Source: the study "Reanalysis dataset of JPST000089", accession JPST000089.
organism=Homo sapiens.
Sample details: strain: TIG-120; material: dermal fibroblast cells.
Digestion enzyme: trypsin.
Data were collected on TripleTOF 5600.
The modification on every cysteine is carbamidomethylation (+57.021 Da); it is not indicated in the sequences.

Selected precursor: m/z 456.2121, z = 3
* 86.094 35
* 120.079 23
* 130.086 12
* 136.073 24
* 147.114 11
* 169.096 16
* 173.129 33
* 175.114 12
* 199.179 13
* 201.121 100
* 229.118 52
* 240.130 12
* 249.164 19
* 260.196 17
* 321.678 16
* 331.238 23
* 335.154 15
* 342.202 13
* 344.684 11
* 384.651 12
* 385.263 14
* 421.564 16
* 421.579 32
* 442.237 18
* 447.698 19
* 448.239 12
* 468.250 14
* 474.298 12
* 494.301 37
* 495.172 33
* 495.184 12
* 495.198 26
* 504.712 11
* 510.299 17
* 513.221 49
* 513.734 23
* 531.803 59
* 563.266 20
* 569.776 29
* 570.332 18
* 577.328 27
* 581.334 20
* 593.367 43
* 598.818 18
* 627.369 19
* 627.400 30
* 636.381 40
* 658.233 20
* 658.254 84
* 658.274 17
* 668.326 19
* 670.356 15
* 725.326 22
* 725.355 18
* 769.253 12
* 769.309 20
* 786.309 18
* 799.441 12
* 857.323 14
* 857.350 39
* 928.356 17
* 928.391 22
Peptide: DLLPAAQYCCR
Conf.: near certain
Mods: only the fixed ones; Formula: C57H91N17O18S2; Calculated mass: 1365.6169 Da; Share of listed intensity explained: 36%; Bonds covered: 8 of 10; Protein: Fibronectin type III domain-containing protein 3B (FNDC3B, Q53EP0); Organism: Homo sapiens
Peak assignments: 335.154 [y2] | 495.184 [y3] | 658.254 [y4] | 786.309 [y5] | 857.350 [y6] | 928.391 [y7] | 513.221 [y8 2+] | 569.776 [y9 2+] | 229.118 [b2] | 342.202 [b3] | 510.299 [b5] | 581.334 [b6] | 504.712 [y8-NH3 2+] | 201.121 [a2] | 86.094 [immonium L/I] | 136.073 [immonium Y]